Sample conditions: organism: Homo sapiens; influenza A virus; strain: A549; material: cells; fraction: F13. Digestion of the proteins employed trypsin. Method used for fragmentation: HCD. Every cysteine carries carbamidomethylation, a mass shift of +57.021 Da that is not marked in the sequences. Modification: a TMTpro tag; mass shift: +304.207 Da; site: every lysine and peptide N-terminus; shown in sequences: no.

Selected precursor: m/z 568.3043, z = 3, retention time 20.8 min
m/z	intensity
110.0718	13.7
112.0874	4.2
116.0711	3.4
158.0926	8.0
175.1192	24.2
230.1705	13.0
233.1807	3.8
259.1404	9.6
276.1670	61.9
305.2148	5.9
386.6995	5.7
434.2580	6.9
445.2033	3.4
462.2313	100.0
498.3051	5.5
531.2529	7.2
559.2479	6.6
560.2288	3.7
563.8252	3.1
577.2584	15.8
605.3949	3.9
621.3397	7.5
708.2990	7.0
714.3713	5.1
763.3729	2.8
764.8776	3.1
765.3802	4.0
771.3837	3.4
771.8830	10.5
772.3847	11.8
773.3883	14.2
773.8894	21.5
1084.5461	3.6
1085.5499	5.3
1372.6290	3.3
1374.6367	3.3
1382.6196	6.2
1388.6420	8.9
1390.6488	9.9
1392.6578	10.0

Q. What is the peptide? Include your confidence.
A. EKEMN[+0.9840]GETR (confidence 99%)

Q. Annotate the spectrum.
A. 175.12: y1, 276.17: y2, 462.23: y4, 577.26: y5, 708.30: y6, 434.26: b1, 498.31: b3^2, 563.83: b4^2, 621.34: b5^2, 714.37: b7^2, 158.09: y1-NH3, 259.14: y2-NH3, 445.20: y4-NH3, 559.25: y5-H2O, 560.23: y5-NH3, 112.09: Imm-R-NH3, 305.21: cleaved tag

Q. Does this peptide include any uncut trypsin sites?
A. No cut occurred after K2, so the count is 1.

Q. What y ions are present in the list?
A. y1, y2, y4, y5 and y6.

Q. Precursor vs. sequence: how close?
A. Calculated m/z 568.3024 implies an error of +3.4 ppm.

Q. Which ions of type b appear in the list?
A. b1, b3, b4, b5 and b7.